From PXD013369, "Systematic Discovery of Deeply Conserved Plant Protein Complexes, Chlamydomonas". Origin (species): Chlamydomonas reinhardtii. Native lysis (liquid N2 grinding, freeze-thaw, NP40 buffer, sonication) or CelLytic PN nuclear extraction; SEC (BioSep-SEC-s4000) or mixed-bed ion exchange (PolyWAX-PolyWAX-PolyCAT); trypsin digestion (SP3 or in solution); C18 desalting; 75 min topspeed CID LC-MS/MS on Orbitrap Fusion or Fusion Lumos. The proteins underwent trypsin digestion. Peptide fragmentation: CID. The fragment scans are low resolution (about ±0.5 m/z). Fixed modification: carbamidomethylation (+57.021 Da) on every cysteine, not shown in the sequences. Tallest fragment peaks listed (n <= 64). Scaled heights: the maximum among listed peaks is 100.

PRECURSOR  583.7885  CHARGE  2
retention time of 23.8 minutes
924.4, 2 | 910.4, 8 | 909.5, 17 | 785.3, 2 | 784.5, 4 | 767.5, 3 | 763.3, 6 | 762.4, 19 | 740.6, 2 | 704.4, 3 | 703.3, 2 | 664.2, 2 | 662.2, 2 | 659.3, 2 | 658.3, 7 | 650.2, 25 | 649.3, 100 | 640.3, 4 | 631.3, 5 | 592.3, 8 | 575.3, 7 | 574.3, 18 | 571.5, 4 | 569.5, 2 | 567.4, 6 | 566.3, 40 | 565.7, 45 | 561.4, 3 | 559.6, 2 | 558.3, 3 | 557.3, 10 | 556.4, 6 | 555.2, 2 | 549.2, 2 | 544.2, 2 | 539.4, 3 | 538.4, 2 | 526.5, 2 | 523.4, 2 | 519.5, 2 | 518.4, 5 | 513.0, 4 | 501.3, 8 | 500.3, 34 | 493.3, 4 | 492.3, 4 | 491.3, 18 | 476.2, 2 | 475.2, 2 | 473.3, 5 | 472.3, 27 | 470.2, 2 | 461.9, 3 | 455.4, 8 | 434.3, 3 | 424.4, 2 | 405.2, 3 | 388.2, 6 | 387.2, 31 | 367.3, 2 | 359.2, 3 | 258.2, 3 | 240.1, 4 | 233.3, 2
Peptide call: EQFIGTGDTAK
Estimated confidence: 99%
PTMs: none
Precursor mass error: +0.8 ppm
Residues whose order the peaks leave open: E1-Q2, D8-K11
Labelled peaks:
240.1 → b2-H2O
258.2 → b2
387.2 → b3-H2O
405.2 → b3
434.3 → y4
455.4 → y9^2
491.3 → y5
492.3 → y5 M+1
500.3 → b4-H2O
518.4 → b4
519.5 → b4 M+1
557.3 → b5-H2O
592.3 → y6
631.3 → y7-H2O
649.3 → y7
650.2 → y7 M+1
658.3 → b6-H2O
762.4 → y8
763.3 → y8 M+1
909.5 → y9
910.4 → y9 M+1